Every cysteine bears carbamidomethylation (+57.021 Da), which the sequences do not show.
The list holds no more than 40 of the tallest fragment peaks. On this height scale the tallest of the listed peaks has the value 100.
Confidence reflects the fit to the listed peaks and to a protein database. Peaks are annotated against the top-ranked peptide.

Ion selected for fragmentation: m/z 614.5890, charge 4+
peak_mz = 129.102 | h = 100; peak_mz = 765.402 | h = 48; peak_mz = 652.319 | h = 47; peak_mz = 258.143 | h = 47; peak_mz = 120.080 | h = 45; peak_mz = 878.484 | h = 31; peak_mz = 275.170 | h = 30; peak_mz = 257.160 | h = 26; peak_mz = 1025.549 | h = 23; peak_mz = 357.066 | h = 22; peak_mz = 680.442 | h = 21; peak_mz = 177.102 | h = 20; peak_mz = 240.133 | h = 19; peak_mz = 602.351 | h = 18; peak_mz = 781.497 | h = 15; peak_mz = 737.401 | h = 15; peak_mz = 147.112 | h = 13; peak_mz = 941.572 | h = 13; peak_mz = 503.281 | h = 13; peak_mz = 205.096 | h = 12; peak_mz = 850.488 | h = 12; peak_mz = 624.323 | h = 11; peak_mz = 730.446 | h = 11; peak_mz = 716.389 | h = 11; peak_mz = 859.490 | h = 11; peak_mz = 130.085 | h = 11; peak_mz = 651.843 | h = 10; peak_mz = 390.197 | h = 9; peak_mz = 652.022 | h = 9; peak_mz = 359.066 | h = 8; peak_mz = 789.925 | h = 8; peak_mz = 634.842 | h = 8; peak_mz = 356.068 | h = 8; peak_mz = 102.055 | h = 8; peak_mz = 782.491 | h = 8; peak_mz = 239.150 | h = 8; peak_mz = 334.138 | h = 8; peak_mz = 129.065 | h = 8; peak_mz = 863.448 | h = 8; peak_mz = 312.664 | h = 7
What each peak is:
147.112  y1 +K
275.170  y2 +Q
390.197  y3 +D
503.281  y4 +L
602.351  y5 +V
730.446  y6 +K
859.490  y7 +E
651.843  y12^2
652.319  b6
765.402  b7 +I
878.484  b8 +L
1025.549  b9 +F
634.842  b11^2 +KD
863.448  b16^2
129.102  y1-H2O
130.085  y1-NH3
257.160  y2-H2O
258.143  y2-NH3
789.925  b15-H2O^2
624.323  a6
850.488  a8
177.102  int. GF-CO
205.096  int. GF
102.055  imm E
120.080  imm F
ID: SRGFGFILFKDAASVEKVLDQK 0.99
PTMs: none | Precursor error: -0.1 ppm | Intensity explained: 76% | Bonds covered: 13 of 21 | Observed mass: 2454.327 Da

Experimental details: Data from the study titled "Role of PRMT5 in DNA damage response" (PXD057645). The analysed material came from Homo sapiens. The peptides come from proteins digested with trypsin. Instrument: Orbitrap Exploris 240; fragmentation: HCD.